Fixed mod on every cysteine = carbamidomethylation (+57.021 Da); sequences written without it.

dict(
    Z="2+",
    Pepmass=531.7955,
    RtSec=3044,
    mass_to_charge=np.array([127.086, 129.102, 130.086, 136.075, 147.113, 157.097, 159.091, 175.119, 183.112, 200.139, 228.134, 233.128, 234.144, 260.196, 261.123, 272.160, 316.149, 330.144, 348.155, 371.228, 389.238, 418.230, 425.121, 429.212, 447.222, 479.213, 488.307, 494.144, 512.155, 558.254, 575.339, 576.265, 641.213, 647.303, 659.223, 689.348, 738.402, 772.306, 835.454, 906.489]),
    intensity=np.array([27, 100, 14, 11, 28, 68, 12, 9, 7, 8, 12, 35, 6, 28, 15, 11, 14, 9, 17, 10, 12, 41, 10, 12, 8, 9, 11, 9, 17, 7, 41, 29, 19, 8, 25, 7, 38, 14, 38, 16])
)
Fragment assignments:
  147.113 y1
  260.196 y2
  389.238 y3
  488.307 y4
  575.339 y5
  738.402 y6
  835.454 y7
  418.230 y7++
  906.489 y8
  157.097 b1
  228.134 b2
  130.086 y1-NH3
  371.228 y3-H2O
  129.102 a1
  200.139 a2
  233.128 internal PY-CO
  261.123 internal PY
  316.149 internal SVE
  330.144 internal PYS-H2O
  348.155 internal PYS
  447.222 internal PYSV
  479.213 internal YSVE
  576.265 internal PYSVE
  689.348 internal PYSVEI
  136.075 Imm-Y
Likeliest peptide: [Carbamyl]-IAPYSVEIK 0.99
Mods: carbamylation on the N-terminus; Theoretical neutral mass: 1061.5757 Da; Precursor error: +0.7 ppm; Protein's organism: Homo sapiens; Precursor neutral mass: 1061.576 Da; Stretches of unproven order: none

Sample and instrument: In terms of species, the sample is from Homo sapiens. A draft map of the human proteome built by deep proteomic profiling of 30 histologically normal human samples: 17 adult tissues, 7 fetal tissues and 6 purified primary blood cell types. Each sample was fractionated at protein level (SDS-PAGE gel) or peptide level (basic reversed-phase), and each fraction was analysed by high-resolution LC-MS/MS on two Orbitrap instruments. Sample details: clinical group: histologically normal; time: adult; material: monocytes; extract: basic reversed-phase peptide fractionation; method: basic reversed-phase fractionation, LTQ Orbitrap Elite; fraction: 10. Proteins were cut into peptides with trypsin. Peptides were fragmented with HCD.